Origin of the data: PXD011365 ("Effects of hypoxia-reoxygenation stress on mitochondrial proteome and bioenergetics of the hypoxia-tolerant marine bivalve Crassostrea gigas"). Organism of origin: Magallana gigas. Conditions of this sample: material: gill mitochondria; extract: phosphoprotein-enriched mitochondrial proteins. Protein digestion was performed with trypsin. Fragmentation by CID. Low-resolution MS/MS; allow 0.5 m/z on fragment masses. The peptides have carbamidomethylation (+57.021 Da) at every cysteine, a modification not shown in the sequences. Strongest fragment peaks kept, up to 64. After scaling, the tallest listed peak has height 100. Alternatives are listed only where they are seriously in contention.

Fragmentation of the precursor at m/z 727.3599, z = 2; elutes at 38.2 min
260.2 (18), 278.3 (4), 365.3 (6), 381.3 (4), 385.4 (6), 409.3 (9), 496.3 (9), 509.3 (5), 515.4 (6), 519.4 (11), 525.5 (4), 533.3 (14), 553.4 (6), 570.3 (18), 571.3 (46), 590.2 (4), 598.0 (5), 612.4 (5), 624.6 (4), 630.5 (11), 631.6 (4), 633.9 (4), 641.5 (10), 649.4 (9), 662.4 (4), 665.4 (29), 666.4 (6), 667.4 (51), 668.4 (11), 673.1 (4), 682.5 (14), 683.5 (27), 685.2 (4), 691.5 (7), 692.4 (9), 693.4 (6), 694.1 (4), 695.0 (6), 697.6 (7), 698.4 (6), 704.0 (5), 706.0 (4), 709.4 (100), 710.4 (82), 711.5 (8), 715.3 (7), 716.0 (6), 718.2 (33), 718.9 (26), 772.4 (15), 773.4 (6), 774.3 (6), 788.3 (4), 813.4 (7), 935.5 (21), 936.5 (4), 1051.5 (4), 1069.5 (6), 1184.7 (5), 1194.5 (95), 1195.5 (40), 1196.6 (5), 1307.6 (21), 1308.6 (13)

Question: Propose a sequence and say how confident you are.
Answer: IRDQQMYGSDLK
Chance of being right: 0.99

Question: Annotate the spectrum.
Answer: 260.2 = y2+, 385.4 = b3+, 496.3 = b4-NH3+, 519.4 = y5+, 641.5 = b5+, 665.4 = y6-NH3+, 666.4 = y6-NH3+ iso1, 682.5 = y6+, 718.2 = prec-H2O++, 772.4 = b6+, 773.4 = b6+ iso1, 813.4 = y7+, 935.5 = b7+, 936.5 = b7+ iso1, 1069.5 = y9+, 1184.7 = y10+, 1194.5 = b10+, 1195.5 = b10+ iso1, 1307.6 = b11+, 1308.6 = b11+ iso1

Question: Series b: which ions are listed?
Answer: b3, b5, b6, b7, b10 and b11.